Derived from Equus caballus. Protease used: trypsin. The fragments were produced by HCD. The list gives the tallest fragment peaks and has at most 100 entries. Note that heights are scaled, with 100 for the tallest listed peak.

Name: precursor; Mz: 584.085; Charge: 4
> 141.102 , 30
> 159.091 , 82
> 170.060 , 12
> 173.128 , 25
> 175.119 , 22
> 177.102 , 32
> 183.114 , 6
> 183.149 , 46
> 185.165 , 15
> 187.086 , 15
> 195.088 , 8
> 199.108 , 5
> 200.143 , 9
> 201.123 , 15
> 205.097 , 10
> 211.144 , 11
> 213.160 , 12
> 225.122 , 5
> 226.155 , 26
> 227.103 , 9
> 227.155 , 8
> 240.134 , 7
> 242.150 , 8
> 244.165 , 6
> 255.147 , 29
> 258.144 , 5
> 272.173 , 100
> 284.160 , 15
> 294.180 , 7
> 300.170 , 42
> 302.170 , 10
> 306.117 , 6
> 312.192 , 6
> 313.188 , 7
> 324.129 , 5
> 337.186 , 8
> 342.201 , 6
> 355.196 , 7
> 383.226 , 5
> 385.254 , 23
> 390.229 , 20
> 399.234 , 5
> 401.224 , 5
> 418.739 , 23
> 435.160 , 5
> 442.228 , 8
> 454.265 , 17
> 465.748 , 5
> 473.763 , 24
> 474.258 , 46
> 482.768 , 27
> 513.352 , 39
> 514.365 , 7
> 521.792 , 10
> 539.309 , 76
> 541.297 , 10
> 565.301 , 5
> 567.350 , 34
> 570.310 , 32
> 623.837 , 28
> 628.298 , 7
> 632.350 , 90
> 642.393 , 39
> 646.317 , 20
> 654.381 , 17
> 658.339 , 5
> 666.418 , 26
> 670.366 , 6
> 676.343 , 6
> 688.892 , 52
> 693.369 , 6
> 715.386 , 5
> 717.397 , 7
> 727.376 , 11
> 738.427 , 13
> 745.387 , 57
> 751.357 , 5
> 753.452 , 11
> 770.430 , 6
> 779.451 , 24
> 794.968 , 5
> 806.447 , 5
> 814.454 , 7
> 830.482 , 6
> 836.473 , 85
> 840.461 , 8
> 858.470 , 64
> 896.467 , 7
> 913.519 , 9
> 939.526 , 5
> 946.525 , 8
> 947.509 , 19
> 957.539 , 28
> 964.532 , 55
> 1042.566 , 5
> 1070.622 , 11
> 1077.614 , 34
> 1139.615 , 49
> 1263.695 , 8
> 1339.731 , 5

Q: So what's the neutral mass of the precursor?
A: By the relation M = (m/z − 1.00728) × 4, M is 2332.311 Da.

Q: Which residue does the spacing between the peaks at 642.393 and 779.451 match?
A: The spacing comes out at 137.058. That corresponds to histidine (H), residue mass 137.059.

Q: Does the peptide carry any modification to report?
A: Nope.

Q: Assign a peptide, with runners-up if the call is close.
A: GFSPKEVLVLWLQGHEKLPR
Reliability: confident, 99%

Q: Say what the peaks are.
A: 159.091: immonium W; 175.119: y1; 177.102: a2; 183.149: internal LP-CO; 185.165: internal VL-CO; 187.086: b2-H2O; 195.088: internal GH; 205.097: b2; 211.144: internal LP; 213.160: internal VL; 226.155: internal PK; 240.134: internal KE-H2O; 242.150: internal LQ; 255.147: y2-NH3; 258.144: internal KE; 272.173: y2; 300.170: internal LW; 306.117: internal GHE-H2O; 313.188: y5-NH3 2+; 324.129: internal GHE; 337.186: internal PKE-H2O; 342.201: internal EVL; 355.196: internal PKE; 385.254: y3; 390.229: y6 2+; 418.739: y7 2+; 442.228: internal SPKE; 454.265: internal PKEV; 473.763: y8-H2O 2+; 474.258: y8-NH3 2+; 482.768: y8 2+; 513.352: y4; 539.309: y9 2+; 567.350: internal PKEVL; 623.837: y10-NH3 2+; 632.350: y10 2+; 642.393: y5; 646.317: b6; 666.418: internal PKEVLV; 688.892: y11 2+; 717.397: a7; 727.376: b7-H2O; 738.427: y12 2+; 745.387: b7; 779.451: y6; 794.968: y13 2+; 836.473: y7; 840.461: b8-H2O; 858.470: b8; 939.526: b9-H2O; 946.525: y8-H2O; 947.509: y8-NH3; 957.539: b9; 964.532: y8; 1070.622: b10; 1077.614: y9; 1263.695: y10